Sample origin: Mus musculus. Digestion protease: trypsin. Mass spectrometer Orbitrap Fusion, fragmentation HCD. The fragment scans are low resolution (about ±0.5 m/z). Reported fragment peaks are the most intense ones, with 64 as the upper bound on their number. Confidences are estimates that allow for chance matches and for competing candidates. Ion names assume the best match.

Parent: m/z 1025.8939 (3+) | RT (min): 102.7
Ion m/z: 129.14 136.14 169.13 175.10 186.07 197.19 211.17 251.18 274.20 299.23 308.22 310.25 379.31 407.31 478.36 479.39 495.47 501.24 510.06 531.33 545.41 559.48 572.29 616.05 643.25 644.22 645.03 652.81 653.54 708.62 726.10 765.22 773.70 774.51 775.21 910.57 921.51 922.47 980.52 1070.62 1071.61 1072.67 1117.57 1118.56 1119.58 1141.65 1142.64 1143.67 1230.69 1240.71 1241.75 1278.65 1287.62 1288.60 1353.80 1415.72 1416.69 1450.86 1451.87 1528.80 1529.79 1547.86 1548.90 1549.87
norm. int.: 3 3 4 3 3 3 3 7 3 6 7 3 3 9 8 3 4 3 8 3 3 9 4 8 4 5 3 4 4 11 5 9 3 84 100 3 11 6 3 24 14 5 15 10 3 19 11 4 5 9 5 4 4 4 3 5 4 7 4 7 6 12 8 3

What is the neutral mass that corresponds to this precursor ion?
Using (m/z − 1.00728) × 3, the mass is 3074.660 Da.

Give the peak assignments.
[(175.10, "y1+"), (274.20, "y2+"), (531.33, "y4+"), (1070.62, "y9+"), (1141.65, "y10+"), (1240.71, "y11+"), (1353.80, "y12+"), (1450.86, "y13+"), (726.10, "y13++"), (1547.86, "y14+"), (774.51, "y14++"), (251.18, "b2+"), (921.51, "b9+"), (1117.57, "b11+"), (559.48, "b11++"), (1230.69, "b12+"), (616.05, "b12++"), (1287.62, "b13+"), (1415.72, "b14+"), (708.62, "b14++"), (1528.80, "b15+"), (765.22, "b15++"), (643.25, "y5-NH3+"), (922.47, "b9+ isotope"), (1071.61, "y9+ isotope"), (1118.56, "b11+ isotope"), (1142.64, "y10+ isotope"), (1241.75, "y11+ isotope"), (1288.60, "b13+ isotope"), (1416.69, "b14+ isotope"), (1451.87, "y13+ isotope"), (1529.79, "b15+ isotope"), (1548.90, "y14+ isotope")]

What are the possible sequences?
LHPAVQDGCPVLGQLPPLVAPSLLEQEVR, 99%

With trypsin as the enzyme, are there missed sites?
None.

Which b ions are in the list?
b2, b9, b11, b12, b13, b14 and b15.

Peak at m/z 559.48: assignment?
m/z 559.48 = b11++; the first 11 residues (LHPAVQDGCPV), charge 2+.